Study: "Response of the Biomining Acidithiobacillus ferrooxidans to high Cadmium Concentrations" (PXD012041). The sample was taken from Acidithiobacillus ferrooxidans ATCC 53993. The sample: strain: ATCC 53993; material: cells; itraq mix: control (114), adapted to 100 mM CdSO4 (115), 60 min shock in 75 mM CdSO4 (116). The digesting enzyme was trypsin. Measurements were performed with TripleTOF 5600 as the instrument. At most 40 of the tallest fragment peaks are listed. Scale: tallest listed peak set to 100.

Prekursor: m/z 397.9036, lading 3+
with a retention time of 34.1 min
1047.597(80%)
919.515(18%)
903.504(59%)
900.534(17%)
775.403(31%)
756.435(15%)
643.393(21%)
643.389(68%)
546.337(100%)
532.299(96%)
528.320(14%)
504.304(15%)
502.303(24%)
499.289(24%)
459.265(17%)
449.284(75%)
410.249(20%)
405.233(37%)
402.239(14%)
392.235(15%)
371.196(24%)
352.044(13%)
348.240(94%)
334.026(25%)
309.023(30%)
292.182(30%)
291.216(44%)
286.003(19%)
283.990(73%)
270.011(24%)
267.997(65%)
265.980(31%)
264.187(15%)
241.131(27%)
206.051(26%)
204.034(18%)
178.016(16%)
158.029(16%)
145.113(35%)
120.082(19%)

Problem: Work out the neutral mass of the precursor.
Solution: The calculation (m/z − 1.00728) × 3 returns 1190.689 Da.

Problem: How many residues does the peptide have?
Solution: Peptide length = 8 residues.

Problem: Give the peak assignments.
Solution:
120.082	immonium F
264.187	a1
291.216	y1
292.182	b1
348.240	y2
392.235	p-NH3+++
449.284	y3
528.320	y4-H2O
532.299	b3-NH3
546.337	y4
643.389	y5
900.534	y7

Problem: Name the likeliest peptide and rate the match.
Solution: [iTRAQ4plex]-FTRPPTGK[iTRAQ4plex] 99%

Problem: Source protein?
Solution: Fructose-1,6-bisphosphate aldolase (DN052_12450, A0A2W1K0W2), residues 203 to 210 (not unique: other genes encoding it, 1).

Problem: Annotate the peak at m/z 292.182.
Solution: m/z 292.182, ion b1, the first residue (F), charge 1+.